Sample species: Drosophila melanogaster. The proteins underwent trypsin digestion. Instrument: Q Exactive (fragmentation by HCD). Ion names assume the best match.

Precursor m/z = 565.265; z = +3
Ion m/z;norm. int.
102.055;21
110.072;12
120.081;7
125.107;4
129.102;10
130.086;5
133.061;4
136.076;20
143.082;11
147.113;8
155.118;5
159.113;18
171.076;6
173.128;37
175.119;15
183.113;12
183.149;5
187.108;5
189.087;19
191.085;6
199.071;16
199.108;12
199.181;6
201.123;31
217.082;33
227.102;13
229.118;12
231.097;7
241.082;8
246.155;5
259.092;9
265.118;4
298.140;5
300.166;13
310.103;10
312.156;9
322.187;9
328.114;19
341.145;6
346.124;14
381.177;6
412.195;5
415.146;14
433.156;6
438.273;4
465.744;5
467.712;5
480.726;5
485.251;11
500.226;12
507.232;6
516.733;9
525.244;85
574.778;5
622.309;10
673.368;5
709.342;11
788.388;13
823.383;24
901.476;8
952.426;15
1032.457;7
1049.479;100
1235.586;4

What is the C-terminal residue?
Arginine, symbol R.

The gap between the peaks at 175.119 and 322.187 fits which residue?
The spacing comes out at 147.068. That corresponds to phenylalanine (F), residue mass 147.068.

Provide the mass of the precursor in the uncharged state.
Multiplying (m/z − 1.00728) by 3 gives a neutral mass of 1692.773 Da.

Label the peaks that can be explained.
175.119 = y1+, 322.187 = y2+, 485.251 = y3+, 622.309 = y4+, 709.342 = y5+, 823.383 = y6+, 412.195 = y6++, 952.426 = y7+, 1049.479 = y8+, 525.244 = y8++, 574.778 = y9++, 1235.586 = y10+, 201.123 = b2+, 467.712 = y7-H2O++, 1032.457 = y8-NH3+, 516.733 = y8-NH3++, 183.113 = b2-H2O+, 312.156 = b3-H2O+, 173.128 = a2+, 159.113 = int. SV-CO, 187.108 = int. SV, 189.087 = int. SE-CO, 199.071 = int. SE-H2O, 199.108 = int. PE-CO, 217.082 = int. SE, 227.102 = int. PE, 231.097 = int. EE-CO, 241.082 = int. EE-H2O, 259.092 = int. EE, 328.114 = int. SEE-H2O, 341.145 = int. PEN, 346.124 = int. SEE, 433.156 = int. SEES, 102.055 = imm(E), 110.072 = imm(H), 120.081 = imm(F), 136.076 = imm(Y)

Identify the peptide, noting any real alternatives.
LSEESVPENSHYFR
Estimated probability: 99%

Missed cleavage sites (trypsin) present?
None.

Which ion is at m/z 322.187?
Assignment for m/z 322.187: y2+, i.e. the last 2 residues (FR), charge 1+.

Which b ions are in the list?
b2.